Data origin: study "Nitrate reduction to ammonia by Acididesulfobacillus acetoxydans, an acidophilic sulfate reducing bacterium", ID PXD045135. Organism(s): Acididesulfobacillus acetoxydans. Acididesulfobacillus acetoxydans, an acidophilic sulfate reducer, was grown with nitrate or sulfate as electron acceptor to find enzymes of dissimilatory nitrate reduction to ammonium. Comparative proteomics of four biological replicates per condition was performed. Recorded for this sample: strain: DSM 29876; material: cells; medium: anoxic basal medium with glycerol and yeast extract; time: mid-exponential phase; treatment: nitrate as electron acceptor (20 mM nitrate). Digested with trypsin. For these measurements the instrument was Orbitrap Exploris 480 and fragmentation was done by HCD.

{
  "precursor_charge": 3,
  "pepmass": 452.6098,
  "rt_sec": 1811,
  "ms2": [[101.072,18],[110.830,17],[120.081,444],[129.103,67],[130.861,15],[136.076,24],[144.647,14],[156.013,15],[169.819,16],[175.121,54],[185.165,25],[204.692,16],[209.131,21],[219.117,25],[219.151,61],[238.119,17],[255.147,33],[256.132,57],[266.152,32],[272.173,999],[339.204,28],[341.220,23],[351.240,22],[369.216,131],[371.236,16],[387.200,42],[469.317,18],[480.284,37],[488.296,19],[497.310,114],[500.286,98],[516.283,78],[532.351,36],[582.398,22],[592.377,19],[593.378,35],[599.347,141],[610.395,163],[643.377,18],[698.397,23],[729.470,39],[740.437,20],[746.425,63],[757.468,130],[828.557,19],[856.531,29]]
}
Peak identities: y1 +R at 175.121 | y2 +P at 272.173 | y3 +D at 387.200 | y4 +I at 500.286 | y5 +V at 599.347 | y6 +F at 746.425 | b5 at 497.310 | b6 +L at 610.395 | b7 +F at 757.468 | b8 +V at 856.531 | y2-NH3 at 255.147 | b5-NH3 at 480.284 | b6-H2O at 592.377 | b7-NH3 at 740.437 | a5 at 469.317 | a6 at 582.398 | a7 at 729.470 | PSA-H2O internal at 238.119 | PSA internal at 256.132 | LPSA internal at 369.216 | PSALF internal at 516.283 | imm. F at 120.081
Proposed peptide: KLPSALFVIDPR (99%)
Modified residues: none; Chemical formula: C64H106N16O16; Bond coverage: 7 of 11; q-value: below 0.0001; Observed mass: 1354.808 Da